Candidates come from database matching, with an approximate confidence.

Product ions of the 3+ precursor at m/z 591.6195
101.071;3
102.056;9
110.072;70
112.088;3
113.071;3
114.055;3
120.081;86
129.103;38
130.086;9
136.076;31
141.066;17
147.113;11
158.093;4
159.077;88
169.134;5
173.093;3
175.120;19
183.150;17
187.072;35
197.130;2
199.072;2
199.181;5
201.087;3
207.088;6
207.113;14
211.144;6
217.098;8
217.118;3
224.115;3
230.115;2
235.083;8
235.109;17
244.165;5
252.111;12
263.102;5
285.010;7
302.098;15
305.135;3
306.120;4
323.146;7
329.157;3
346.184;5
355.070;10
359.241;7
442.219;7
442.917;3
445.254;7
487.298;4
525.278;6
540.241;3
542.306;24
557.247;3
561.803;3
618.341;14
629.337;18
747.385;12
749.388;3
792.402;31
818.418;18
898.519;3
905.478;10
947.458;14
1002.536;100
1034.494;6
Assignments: [(175.120, "y(1) +R"), (346.184, "y(3) +NG"), (445.254, "y(4) +V"), (542.306, "y(5) +P"), (629.337, "y(6) +S"), (792.402, "y(7) +Y"), (905.478, "y(8) +I"), (1002.536, "y(9) +P"), (187.072, "b(2) +DA"), (302.098, "b(3) +D"), (158.093, "y(1)-NH3"), (329.157, "y(3)-NH3"), (525.278, "y(5)-NH3"), (159.077, "a(2)"), (169.134, "int PV-CO"), (183.150, "int PI-CO"), (197.130, "int PV"), (211.144, "int PI"), (224.115, "int NH-CO"), (252.111, "int NH"), (263.102, "int DF"), (323.146, "int ANH"), (110.072, "immonium H"), (112.088, "immonium R-NH3"), (120.081, "immonium F"), (136.076, "immonium Y")]
Possible peptides:
1) DADFANHPIYSPVNGR (secure)
PTMs: none; Molecular formula: C78H113N23O25; Mass error: +5.0 ppm; Protein match: Methyl-accepting chemotaxis protein (FUT82_12410, A0AAE6IUZ8); Residues: 129-144; Precursor neutral mass: 1771.837 Da
Another precursor seems to contribute: FSEAEMQALR, 2+, precursor 591.29. Ions: b(2) 235.109, y(3) 359.241, y(4) 487.298, y(5) 618.341, y(6) 747.385, y(7) 818.418, y(8) 947.458, y(9) 1034.494

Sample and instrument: Recorded for this sample: material: cell pellet. The protease here was trypsin. MS instrument: Q Exactive.